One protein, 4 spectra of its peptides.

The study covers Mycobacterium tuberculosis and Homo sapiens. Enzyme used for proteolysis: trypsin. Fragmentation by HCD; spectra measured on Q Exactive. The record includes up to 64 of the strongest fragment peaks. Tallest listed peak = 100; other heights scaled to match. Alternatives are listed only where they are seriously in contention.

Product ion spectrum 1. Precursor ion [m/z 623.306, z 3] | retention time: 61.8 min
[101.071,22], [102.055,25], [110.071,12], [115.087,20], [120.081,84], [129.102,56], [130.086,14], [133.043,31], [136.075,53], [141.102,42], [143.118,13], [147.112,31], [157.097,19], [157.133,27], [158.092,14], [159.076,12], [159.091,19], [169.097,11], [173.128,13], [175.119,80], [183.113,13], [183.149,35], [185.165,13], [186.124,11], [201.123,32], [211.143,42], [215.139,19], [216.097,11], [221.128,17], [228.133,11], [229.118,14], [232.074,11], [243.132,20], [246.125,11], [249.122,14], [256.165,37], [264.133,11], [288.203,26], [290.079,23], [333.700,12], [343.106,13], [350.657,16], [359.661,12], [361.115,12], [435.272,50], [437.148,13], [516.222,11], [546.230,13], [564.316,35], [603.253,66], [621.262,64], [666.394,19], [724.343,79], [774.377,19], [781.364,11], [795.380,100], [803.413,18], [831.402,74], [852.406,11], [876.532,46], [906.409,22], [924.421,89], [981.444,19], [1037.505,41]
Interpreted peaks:
  175.119 y1
  288.203 y2
  435.272 y3
  564.316 y4
  724.343 y5
  795.380 y6
  924.421 y7
  1037.505 y8
  186.124 b1
  621.262 b5
  359.661 b6^2
  831.402 b7
  158.092 y1-17
  906.409 y7-18
  516.222 b4-18
  603.253 b5-18
  350.657 b6-18^2
  183.149 PL-28 internal
  211.143 PL internal
  215.139 LE-28 internal
  232.074 AC(+57.02) internal
  243.132 LE internal
  290.079 C(+57.02)E internal
  343.106 EAC(+57.02)-18 internal
  361.115 EAC(+57.02) internal
  437.148 C(+57.02)EF internal
  102.055 imm E
  120.081 imm F
  133.043 imm C(cam)
Peptide candidates:
- (+57.02)-KC(+57.02)STSPLLEAC(+57.02)EFLR: fairly confident, 85%

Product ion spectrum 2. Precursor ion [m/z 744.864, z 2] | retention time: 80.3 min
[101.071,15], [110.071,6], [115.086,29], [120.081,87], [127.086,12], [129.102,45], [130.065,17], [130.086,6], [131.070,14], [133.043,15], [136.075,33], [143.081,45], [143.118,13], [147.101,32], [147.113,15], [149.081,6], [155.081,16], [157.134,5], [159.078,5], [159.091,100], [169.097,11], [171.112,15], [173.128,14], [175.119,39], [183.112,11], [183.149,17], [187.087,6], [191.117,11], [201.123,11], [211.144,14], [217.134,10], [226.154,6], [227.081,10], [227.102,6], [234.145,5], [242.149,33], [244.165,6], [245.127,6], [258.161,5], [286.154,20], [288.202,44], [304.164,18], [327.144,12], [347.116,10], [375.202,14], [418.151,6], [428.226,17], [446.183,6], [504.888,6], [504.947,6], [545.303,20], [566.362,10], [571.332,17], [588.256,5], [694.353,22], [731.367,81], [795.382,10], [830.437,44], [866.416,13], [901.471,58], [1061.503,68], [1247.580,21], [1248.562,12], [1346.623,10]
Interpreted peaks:
  175.119 y1
  288.202 y2
  545.303 y4
  731.367 y6
  830.437 y7
  901.471 y8
  1061.503 y9
  1247.580 y10
  143.081 b1
  242.149 b2
  428.226 b3
  588.256 b4
  115.086 a1
  143.118 AV-28 internal
  171.112 AV internal
  258.161 VW-28 internal
  286.154 VW internal
  347.116 WC(+57.02) internal
  418.151 WC(+57.02)A internal
  446.183 VWC(+57.02) internal
  101.071 imm Q
  133.043 imm C(cam)
  159.091 imm W
Peptide candidates:
- (+43.01)-VVWC(+57.02)AVGEQELR: fairly confident, 90%

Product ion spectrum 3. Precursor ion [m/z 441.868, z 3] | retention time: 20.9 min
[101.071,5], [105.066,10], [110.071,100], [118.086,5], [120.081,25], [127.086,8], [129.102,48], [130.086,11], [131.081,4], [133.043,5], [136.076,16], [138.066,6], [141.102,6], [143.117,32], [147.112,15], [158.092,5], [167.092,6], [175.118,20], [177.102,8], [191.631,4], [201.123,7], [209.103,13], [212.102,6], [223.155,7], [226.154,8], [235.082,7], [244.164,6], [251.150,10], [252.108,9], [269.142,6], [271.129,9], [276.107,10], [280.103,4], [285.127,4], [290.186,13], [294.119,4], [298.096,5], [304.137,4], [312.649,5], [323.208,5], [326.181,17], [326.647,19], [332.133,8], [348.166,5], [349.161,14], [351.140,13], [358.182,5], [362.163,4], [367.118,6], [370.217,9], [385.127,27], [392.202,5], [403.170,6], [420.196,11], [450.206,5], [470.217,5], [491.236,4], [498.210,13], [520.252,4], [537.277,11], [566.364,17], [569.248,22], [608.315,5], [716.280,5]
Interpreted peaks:
  118.086 y1
  326.181 y3
  537.277 y5
  269.142 y5^2
  608.315 y6
  385.127 b3
  498.210 b4
  569.248 b5
  285.127 b5^2
  716.280 b6
  212.102 y4-17^2
  520.252 y5-17
  367.118 b3-18
  470.217 a4
  349.161 PNH internal
  420.196 APNH internal
  110.071 imm H
  133.043 imm C(cam)
Peptide candidates:
- SC(+57.02)HLAM(+15.99)APNHAV: confident, 99%

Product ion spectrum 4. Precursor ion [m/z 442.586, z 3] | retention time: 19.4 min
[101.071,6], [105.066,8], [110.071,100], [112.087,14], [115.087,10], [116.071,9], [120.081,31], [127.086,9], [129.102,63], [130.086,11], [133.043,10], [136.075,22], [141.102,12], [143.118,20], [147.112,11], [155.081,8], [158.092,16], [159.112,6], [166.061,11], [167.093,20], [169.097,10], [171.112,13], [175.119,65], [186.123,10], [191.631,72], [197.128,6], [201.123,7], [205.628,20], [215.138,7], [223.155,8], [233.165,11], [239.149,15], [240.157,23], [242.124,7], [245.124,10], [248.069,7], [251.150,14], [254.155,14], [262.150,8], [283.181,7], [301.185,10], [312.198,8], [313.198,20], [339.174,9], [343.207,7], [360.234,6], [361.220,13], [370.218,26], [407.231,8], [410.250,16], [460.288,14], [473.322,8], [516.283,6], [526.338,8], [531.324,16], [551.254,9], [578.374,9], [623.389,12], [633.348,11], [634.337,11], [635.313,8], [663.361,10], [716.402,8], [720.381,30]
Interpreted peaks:
  175.119 y1
  360.234 y2
  473.322 y3
  633.348 y4
  720.381 y5
  313.198 b3
  410.250 b4
  205.628 b4^2
  254.155 b5^2
  158.092 y1-17
  343.207 y2-17
  239.149 b2-17
  120.081 b2-17^2
  112.087 imm R-17
  133.043 imm C(cam)
Peptide candidates:
- VRGPPVSC(+57.02)IK(+57.02)R: fairly confident, 90%

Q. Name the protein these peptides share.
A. Lactotransferrin (LTF, P02788, Homo sapiens).

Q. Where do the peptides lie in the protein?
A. VRGPPVSCIKR (48-58), VVWCAVGEQELR (364-375), SCHLAMAPNHAV (607-618), KCSTSPLLEACEFLR (695-709).

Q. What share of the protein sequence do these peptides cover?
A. A total of 50 of 710 residues (7%).